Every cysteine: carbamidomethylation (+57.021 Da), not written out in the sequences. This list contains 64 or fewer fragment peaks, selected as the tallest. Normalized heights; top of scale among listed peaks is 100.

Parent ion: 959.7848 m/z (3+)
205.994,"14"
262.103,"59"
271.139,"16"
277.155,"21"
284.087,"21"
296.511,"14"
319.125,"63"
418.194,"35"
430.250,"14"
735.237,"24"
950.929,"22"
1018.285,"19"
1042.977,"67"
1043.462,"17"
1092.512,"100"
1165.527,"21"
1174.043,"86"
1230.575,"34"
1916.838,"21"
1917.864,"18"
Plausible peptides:
1. KIEHTNSLSTACELCGDPAVYIVGNE, 0.90
Molecular formula: C121H193N33O44S2
Calculated monoisotopic mass: 2876.3321 Da
Share of listed intensity explained: 76%
Bond coverage: 7 of 25
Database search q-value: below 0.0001
Organism: Bacillus subtilis
Precursor neutral mass: 2876.333 Da
Order not fixed by the main ion series: K1-D17, P18-A19, N25-E26
Annotation: 262.10 is y2; 271.14 is internal VGN; 277.16 is internal YI; 319.13 is y3; 418.19 is y4; 1042.98 is b19^2; 1092.51 is b20^2; 1165.53 is b21-17^2; 1174.04 is b21^2; 1230.58 is b22^2; 1916.84 is b17

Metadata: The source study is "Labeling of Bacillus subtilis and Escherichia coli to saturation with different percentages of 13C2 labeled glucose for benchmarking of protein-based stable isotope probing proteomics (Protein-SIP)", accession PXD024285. Species listed for the study: Escherichia coli and Bacillus subtilis subsp. subtilis 6051-HGW. Sample details: strain: ATCC 6051; material: cells; medium: Bacillus minimal medium with glucose; treatment: glucose-2-13C labeling; dose: 0% 13C2 glucose (natural abundance). Enzyme used for proteolysis: trypsin. How were the spectra acquired? On Q Exactive Plus, using HCD.